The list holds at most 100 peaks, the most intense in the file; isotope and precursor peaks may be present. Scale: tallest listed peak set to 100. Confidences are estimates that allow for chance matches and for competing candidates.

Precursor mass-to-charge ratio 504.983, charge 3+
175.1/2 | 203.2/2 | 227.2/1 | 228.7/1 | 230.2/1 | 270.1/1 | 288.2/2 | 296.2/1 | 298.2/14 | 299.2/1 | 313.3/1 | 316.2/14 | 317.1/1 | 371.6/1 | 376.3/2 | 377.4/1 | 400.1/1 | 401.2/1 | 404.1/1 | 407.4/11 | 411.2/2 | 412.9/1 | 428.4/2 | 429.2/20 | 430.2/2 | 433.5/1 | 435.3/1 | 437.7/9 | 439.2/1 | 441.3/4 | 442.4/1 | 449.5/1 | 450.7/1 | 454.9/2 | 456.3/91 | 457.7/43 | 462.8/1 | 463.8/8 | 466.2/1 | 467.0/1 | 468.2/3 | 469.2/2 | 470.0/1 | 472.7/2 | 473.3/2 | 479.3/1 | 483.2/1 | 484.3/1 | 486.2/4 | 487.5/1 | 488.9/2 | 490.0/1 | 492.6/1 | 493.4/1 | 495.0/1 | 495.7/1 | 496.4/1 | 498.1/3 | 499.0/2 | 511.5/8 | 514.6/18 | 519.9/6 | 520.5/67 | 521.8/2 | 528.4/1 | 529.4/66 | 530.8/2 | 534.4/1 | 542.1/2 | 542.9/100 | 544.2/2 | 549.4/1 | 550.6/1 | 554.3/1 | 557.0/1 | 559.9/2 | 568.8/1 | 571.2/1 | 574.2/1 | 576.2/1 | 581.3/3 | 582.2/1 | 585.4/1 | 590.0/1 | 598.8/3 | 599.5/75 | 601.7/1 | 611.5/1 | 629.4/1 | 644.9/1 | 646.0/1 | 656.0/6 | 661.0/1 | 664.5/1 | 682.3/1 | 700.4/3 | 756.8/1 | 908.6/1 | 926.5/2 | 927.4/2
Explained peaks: y4 at 456.3, y5 2+ at 407.4, y6 2+ at 457.7, y7 2+ at 514.6, y8 2+ at 542.9, y9 2+ at 599.5, y10 2+ at 656.0, y10 3+ at 437.7, b3 at 316.2, b4 at 429.2, b5 at 486.2, b7 at 700.4, b8 2+ at 529.4, b3-H2O at 298.2, b5-H2O at 468.2, b6-H2O at 581.3, b8-H2O 2+ at 520.5, b4 M+1 at 430.2, b6-H2O M+1 at 582.2
Leading candidate: DSILGITK[TMT6plex]PAIR, 99%
PTMs: a TMT 6/10/11-plex tag on K8 | Formula: C65[13C]4H122N17[15N]O19 | Calculated mass: 1511.9238 Da | Explained intensity: 83% | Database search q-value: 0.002 | Species: Paratrimastix pyriformis | Precursor neutral mass: 1511.927 Da | Order not fixed by the main ion series: D1-S2, P9-R12

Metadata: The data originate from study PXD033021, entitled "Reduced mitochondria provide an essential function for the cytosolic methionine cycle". Organism of origin: Paratrimastix pyriformis. The sample: material: cells; tmt channels: differential centrifugation subcellular fractions (LOPIT). The enzyme used for digestion was trypsin. Instrument = Orbitrap Fusion; fragmentation = CID. Low-resolution MS/MS; allow 0.5 m/z on fragment masses.